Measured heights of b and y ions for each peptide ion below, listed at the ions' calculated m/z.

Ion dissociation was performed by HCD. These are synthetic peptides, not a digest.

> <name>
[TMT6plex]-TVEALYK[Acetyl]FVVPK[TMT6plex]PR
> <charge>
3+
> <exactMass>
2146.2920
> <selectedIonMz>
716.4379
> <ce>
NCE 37
331.218  11 [b1], 363.745  28 [y4++], 536.347  10 [y7++], 538.813  12 [b7++], 559.329  19 [b3], 621.400  14 [y8++], 630.366  47 [b4], 702.932  9 [y9++], 726.482  100 [y4], 743.450  54 [b5]
825.551  34 [y5], 859.514  13 [y12++], 906.513  41 [b6], 1071.688  37 [y7], 1076.619  22 [b7], 1241.793  14 [y8], 1404.856  11 [y9]

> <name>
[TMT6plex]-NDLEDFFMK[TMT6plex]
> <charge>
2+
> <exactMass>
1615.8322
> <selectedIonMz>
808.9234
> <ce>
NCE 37
344.213  22 [b1], 376.276  47 [y1], 459.240  95 [b2], 507.316  33 [y2], 572.324  22 [b3], 654.385  28 [y3], 701.367  27 [b4], 801.453  58 [y4], 816.394  100 [b5], 916.480  22 [y5]
963.462  37 [b6], 1045.523  15 [y6], 1110.531  30 [b7], 1158.607  23 [y7], 1241.571  11 [b8], 1273.634  8 [y8]

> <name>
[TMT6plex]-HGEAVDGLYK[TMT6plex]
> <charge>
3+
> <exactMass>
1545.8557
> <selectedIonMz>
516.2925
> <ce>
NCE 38
184.118  4 [b1++], 212.629  3 [b2++], 270.173  4 [y2++], 277.150  44 [b3++], 312.669  51 [b4++], 362.203  4 [b5++], 367.229  16 [b1], 376.276  83 [y1], 419.716  2 [b6++], 424.251  9 [b2]
448.227  4 [b7++], 539.339  100 [y2], 553.293  55 [b3], 624.330  81 [b4], 652.423  13 [y3], 709.445  21 [y4], 723.399  20 [b5], 824.472  31 [y5], 838.426  4 [b6], 895.447  16 [b7]
923.540  1 [y6], 1008.531  2 [b8]

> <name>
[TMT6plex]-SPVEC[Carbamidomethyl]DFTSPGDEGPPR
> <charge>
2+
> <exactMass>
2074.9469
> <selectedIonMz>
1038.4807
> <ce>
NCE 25
175.119  3 [y1], 317.202  66 [b1], 369.224  6 [y3], 426.246  46 [y4], 513.323  9 [b3], 555.289  100 [y5], 642.366  21 [b4], 802.397  5 [b5], 824.390  28 [y8], 880.383  25 [y16++]
911.422  11 [y9], 917.424  45 [b6], 1012.469  10 [y10], 1064.492  6 [b7], 1159.538  33 [y11], 1165.540  8 [b8], 1252.572  11 [b9], 1274.565  3 [y12], 1434.595  4 [y13], 1521.673  16 [b12]
1563.638  2 [y14], 1650.715  4 [b13], 1759.759  4 [y16]

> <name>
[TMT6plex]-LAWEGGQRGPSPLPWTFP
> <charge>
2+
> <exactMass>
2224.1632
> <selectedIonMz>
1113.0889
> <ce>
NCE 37
116.071  27 [y1], 263.139  23 [y2], 343.254  100 [b1], 414.291  98 [b2], 600.371  24 [b3], 647.319  10 [y5], 684.865  20 [b11++], 729.413  42 [b4], 733.391  15 [b12++], 789.933  59 [b13++]
838.460  9 [b14++], 843.456  11 [b6], 931.499  24 [b15++], 971.515  11 [b7], 982.023  26 [b16++], 1055.557  10 [b17++]